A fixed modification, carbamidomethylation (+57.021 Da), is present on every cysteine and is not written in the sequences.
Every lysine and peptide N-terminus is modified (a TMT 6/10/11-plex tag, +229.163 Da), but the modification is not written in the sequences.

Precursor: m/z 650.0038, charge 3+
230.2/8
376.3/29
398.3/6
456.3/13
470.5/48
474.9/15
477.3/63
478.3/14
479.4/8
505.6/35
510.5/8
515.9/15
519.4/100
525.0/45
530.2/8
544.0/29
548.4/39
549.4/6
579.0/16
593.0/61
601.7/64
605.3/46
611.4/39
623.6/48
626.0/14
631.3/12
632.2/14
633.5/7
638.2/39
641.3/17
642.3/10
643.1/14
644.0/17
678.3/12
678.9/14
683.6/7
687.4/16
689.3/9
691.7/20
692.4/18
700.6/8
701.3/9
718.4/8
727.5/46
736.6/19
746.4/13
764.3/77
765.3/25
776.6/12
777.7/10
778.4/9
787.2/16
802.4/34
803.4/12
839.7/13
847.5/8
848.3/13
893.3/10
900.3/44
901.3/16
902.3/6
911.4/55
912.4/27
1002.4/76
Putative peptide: S(ph)VSGFLHFDTATK
Conf.: low, 60%
Also possible: SVS(ph)GFLHFDTATK (low, 40%)
Positional isomers that this scan does not fully resolve.
Protein's organism: Homo sapiens
What each peak is for the first candidate:
230.2/8 unknown
376.3/29 y1
398.3/6 b2-H3PO4
456.3/13 y6^2+
470.5/48 b7-H3PO4^2+
474.9/15 unknown
477.3/63 y2
478.3/14 y2 13C
479.4/8 unknown
505.6/35 unknown
510.5/8 unknown
515.9/15 unknown
519.4/100 b7^2+
525.0/45 y7^2+
530.2/8 y3-H2O
544.0/29 b8-H3PO4^2+
548.4/39 y3
549.4/6 y3 13C
579.0/16 unknown
593.0/61 b8^2+
601.7/64 b9-H3PO4^2+
605.3/46 unknown
611.4/39 unknown
623.6/48 unknown
626.0/14 unknown
631.3/12 y4-H2O
632.2/14 unknown
633.5/7 unknown
638.2/39 unknown
641.3/17 b9-H2O^2+
642.3/10 unknown
643.1/14 unknown
644.0/17 prec-H2O^3+
678.3/12 unknown
678.9/14 unknown
683.6/7 y10^2+
687.4/16 b11-H3PO4^2+
689.3/9 b5-H3PO4
691.7/20 unknown
692.4/18 unknown
700.6/8 unknown
701.3/9 unknown
718.4/8 unknown
727.5/46 unknown
736.6/19 b11^2+
746.4/13 y5-H2O
764.3/77 y5
765.3/25 y5 13C
776.6/12 y12^2+
777.7/10 unknown
778.4/9 unknown
787.2/16 b5
802.4/34 b6-H3PO4
803.4/12 b6-H3PO4 13C
839.7/13 unknown
847.5/8 unknown
848.3/13 unknown
893.3/10 unknown
900.3/44 b6
901.3/16 b6 13C
902.3/6 unknown
911.4/55 y6
912.4/27 y6 13C
1002.4/76 unknown

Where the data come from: The sample analysed here came from Homo sapiens. Sample conditions: strain: HEK293T; material: cells; extract: phosphopeptide enrichment (Fe-NTA); fraction: 1. For digestion, trypsin was used. Tandem mass spectra were obtained on Orbitrap Fusion Lumos by means of CID fragmentation. Fragment masses are of low resolution, good to about 0.5 m/z.